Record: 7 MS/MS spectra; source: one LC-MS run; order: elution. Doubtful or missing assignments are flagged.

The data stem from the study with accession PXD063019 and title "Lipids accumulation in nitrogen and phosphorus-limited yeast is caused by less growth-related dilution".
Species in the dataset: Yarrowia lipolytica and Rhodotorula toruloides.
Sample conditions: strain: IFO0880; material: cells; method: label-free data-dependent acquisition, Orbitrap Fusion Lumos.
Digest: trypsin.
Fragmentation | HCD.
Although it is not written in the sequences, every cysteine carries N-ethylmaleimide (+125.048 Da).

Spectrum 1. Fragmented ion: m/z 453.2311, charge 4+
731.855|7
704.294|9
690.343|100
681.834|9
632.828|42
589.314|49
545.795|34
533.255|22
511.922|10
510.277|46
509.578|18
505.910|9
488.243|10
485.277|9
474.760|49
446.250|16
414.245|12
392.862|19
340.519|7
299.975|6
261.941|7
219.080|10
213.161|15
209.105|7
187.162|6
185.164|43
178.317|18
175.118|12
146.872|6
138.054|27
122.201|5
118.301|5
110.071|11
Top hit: VLAM(ox)DSSAAGPHRPTQR
Posterior probability: 99%
Mods: oxidation on M4
Calculated monoisotopic mass: 1808.8952 Da
Error: +0.1 ppm
Bonds covered: 10 of 16
Species: Rhodotorula toruloides
Measured neutral mass: 1808.895 Da
Assignments: 690.34 = y13++ | 589.31 = y11++ | 474.76 = y8++ | 510.28 = y9++ | 185.16 = a2 | 632.83 = y12++ | 545.80 = y10++ | 533.26 = y15+++ | 509.58 = y14+++ | 446.25 = y7++ | 213.16 = b2 | 175.12 = y1 | 110.07 = immonium H | 219.08 = internal AM(ox) | 681.83 = y13-NH3++ | 340.52 = y9+++

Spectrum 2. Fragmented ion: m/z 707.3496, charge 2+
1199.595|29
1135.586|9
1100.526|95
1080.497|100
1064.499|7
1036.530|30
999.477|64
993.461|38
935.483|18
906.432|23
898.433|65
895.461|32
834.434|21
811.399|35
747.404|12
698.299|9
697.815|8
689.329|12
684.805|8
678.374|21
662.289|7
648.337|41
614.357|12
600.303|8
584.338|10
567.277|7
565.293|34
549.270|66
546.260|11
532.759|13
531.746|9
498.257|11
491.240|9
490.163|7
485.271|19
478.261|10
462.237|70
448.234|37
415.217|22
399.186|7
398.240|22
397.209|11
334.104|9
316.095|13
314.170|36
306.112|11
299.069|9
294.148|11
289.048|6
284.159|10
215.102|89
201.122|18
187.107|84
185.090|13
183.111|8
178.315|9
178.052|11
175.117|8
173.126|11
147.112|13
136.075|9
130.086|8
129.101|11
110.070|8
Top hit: DVVTTSYVSPAM(ox)K
Posterior probability: 99%
Mods: oxidation on M12
Calculated monoisotopic mass: 1412.6857 Da
Error: -0.8 ppm
Bonds covered: 10 of 12
Measured neutral mass: 1412.685 Da
Assignments: 1100.53 = y10 | 215.10 = b2 | 187.11 = a2 | 462.24 = y4 | 549.27 = y5 | 898.43 = y8 | 999.48 = y9 | 648.34 = y6 | 314.17 = b3 | 811.40 = y7 | 1036.53 = y10-CH4SO | 1199.60 = y11 | 415.22 = b4 | 398.24 = y4-CH4SO | 834.43 = y8-CH4SO | 485.27 = y5-CH4SO | 935.48 = y9-CH4SO | 201.12 = internal VT | 147.11 = y1 | 185.09 = internal SP | 747.40 = y7-CH4SO | 397.21 = b4-H2O | 129.10 = y1-H2O | 294.15 = y2 | 173.13 = internal VT-CO | 498.26 = b5-H2O | 284.16 = internal VSP | 584.34 = y6-CH4SO | 136.08 = immonium Y | 491.24 = y9-H2O++ | 600.30 = y11++ | 183.11 = internal VT-H2O | 130.09 = y1-NH3

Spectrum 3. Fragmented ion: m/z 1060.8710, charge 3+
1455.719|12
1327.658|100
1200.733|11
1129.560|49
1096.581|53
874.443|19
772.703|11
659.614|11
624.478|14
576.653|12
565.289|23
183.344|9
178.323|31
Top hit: FAPIRPSNAAAPSSSLSAQPTPSAPSSSNINR
Posterior probability: 60%
Measured neutral mass: 3179.591 Da
Assignments: 1327.66 = y13 | 1096.58 = b11 | 1129.56 = y11 | 565.29 = y11++ | 874.44 = y8 | 1455.72 = y14

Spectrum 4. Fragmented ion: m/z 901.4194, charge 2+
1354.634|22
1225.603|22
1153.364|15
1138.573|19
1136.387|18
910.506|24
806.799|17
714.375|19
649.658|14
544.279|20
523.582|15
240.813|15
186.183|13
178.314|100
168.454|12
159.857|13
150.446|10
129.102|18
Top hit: STSATESCPVAVSFYK
Posterior probability: 90%
Mods: only the fixed ones
Calculated monoisotopic mass: 1800.8240 Da
Error: +0.1 ppm
Bonds covered: 6 of 15
Measured neutral mass: 1800.824 Da
Assignments: 910.51 = y8 | 1225.60 = y10 | 1354.63 = y11 | 544.28 = y4 | 1138.57 = y9 | 714.38 = y6 | 129.10 = y1-H2O

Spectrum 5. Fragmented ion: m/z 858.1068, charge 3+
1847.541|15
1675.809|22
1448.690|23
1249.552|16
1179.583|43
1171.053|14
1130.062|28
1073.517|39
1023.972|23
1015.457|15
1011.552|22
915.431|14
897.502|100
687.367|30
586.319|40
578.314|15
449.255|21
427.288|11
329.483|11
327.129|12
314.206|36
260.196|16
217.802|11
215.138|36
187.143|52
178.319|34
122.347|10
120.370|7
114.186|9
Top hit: TIVIVAEGAHDCNLNPITPNDIK
Posterior probability: 90%
Mods: only the fixed ones
Calculated monoisotopic mass: 2571.3003 Da
Error: -0.7 ppm
Bonds covered: 10 of 22
Measured neutral mass: 2571.299 Da
Assignments: 897.50 = y8 | 187.14 = a2 | 1179.58 = y21++ | 586.32 = y5 | 1073.52 = y19++ | 314.21 = b3 | 215.14 = b2 | 687.37 = y6 | 1130.06 = y20++ | 1448.69 = b13 | 1023.97 = y18++ | 1675.81 = b15 | 1011.55 = y9 | 449.26 = y8++ | 260.20 = y2 | 1015.46 = y18-NH3++ | 915.43 = y16-NH3++ | 327.13 = internal PND | 427.29 = b4

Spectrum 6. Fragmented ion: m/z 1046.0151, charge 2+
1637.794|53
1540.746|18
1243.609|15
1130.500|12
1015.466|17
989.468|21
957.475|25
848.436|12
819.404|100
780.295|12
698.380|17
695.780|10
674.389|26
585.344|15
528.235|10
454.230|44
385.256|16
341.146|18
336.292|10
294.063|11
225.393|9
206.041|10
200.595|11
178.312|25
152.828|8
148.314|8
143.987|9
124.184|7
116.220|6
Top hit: LPQDPPSLIDSDDTPDLPR
Posterior probability: 90%
Mods: none
Calculated monoisotopic mass: 2090.0168 Da
Error: -0.5 ppm
Bonds covered: 8 of 18
Measured neutral mass: 2090.016 Da
Assignments: 819.40 = y15++ | 1637.79 = y15 | 454.23 = b4 | 989.47 = y18++ | 341.15 = internal PQD | 1540.75 = y14 | 1015.47 = y9 | 698.38 = y6 | 385.26 = y3 | 1130.50 = y10 | 848.44 = b8

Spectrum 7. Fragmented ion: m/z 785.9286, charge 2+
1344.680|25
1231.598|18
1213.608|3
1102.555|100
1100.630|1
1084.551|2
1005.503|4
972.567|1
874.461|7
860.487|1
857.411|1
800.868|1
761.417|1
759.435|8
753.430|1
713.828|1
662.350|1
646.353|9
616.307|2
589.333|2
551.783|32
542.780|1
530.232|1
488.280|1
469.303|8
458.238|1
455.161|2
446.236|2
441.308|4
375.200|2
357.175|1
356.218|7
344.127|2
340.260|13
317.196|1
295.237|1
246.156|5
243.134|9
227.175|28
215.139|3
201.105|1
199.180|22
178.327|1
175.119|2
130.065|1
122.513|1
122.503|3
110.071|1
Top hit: IILEPMDLGTIEAR
Posterior probability: 99%
Mods: none
Calculated monoisotopic mass: 1569.8436 Da
Error: -0.6 ppm
Bonds covered: 12 of 13
Measured neutral mass: 1569.843 Da
Assignments: 1102.56 = y10 | 551.78 = y10++ | 227.18 = b2 | 1344.68 = y12 | 199.18 = a2 | 1231.60 = y11 | 340.26 = b3 | 243.13 = internal LE | 646.35 = y6 | 759.44 = y7 | 469.30 = b4 | 874.46 = y8 | 356.22 = internal ILE | 246.16 = y2 | 1005.50 = y9 | 441.31 = a4 | 215.14 = internal TI | 175.12 = y1 | 375.20 = y3 | 1084.55 = y10-H2O | 616.31 = y11++ | 589.33 = y5 | 344.13 = internal PMD | 488.28 = y4 | 542.78 = y10-H2O++